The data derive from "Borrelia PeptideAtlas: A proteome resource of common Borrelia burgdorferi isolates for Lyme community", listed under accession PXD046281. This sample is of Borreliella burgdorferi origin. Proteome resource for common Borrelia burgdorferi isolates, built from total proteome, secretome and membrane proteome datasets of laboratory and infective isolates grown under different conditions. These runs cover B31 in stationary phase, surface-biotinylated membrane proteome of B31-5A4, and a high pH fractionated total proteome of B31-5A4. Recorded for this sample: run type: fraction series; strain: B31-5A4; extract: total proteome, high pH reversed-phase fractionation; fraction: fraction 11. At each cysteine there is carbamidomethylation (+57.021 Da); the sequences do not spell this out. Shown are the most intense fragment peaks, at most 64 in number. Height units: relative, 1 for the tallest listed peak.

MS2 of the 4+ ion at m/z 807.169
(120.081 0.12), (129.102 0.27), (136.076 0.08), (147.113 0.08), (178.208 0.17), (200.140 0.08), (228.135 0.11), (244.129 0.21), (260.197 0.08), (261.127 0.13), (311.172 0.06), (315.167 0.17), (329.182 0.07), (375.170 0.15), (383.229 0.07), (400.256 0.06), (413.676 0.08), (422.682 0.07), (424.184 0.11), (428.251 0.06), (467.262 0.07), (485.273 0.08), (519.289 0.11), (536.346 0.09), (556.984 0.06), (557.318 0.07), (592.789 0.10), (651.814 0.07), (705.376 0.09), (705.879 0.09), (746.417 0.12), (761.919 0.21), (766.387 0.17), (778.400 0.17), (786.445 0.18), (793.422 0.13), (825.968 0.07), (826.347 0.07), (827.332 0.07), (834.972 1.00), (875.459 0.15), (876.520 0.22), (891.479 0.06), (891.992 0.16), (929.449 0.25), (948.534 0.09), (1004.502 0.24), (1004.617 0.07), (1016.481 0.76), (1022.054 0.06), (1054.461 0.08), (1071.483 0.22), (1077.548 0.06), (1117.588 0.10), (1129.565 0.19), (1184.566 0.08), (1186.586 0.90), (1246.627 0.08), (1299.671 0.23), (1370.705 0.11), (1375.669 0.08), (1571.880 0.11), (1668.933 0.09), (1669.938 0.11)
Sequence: unidentified